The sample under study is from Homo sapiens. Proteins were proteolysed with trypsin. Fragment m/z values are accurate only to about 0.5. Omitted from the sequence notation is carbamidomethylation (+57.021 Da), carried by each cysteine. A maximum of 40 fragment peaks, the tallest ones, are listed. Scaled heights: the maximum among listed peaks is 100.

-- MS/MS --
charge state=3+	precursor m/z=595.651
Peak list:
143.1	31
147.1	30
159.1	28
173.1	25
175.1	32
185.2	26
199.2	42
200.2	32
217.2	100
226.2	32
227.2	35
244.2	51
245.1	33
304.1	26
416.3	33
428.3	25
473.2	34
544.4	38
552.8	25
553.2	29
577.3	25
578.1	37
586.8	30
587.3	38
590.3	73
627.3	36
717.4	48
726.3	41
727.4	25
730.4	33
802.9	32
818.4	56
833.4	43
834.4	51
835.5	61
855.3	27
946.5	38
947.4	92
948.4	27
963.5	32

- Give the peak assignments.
  m/z 147.1: y1
m/z 159.1: imm. W
m/z 416.3: y3
m/z 428.3: b8^2+
m/z 544.4: y4
m/z 553.2: b5-17
m/z 627.3: b6
m/z 726.3: b7
m/z 730.4: y5
m/z 855.3: b8

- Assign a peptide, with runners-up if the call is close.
  NRPDSGVEEAWKIRK [near certain]

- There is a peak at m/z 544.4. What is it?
  The peak at m/z 544.4 is assigned to y4, which represents the last 4 residues (KIRK), charge 1+.

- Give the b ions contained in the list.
  b6, b7 and b8.

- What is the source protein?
  Periplakin (PPL, O60437), residues 883 to 897.